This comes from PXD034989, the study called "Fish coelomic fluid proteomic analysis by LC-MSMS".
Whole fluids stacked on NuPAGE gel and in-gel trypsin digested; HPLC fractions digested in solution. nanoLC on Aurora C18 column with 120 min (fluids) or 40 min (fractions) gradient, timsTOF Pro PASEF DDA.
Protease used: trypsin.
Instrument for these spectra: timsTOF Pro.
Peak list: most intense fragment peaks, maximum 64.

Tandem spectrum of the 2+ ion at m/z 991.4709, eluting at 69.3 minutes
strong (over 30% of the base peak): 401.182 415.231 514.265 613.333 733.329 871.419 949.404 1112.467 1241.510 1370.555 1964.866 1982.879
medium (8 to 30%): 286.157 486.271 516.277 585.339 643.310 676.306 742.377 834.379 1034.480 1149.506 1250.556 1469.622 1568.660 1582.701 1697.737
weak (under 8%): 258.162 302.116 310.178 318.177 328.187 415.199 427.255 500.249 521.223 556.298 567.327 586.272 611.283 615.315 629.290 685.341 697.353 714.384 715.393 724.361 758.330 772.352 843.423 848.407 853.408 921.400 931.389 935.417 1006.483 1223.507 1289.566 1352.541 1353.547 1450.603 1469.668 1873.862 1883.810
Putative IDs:
1) VWDIVEKYDTGC(+57.02)TPGGGK	0.99
Elemental formula: C87H132N22O29S
Calculated monoisotopic mass: 1980.9251 Da
Precursor mass error: +1.1 ppm
Matched intensity: 54%
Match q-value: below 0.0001
Observed mass: 1980.927 Da
Order taken from the database: V1-W2, G15-K18
Peaks accounted for: a2 (258.162); b2 (286.157); y4 (318.177); int(DIV) (328.187); b3 (401.182); int(WDI) (415.199); y5 (415.231); a4 (486.271); b4 (514.265); y6 (516.277); a5 (585.339); b5 (613.333); y7 (676.306); a6 (714.384); b6-H2O (724.361); y8 (733.329); b6 (742.377); y9 (834.379); y10-H2O (931.389); y10 (949.404); y11 (1112.467)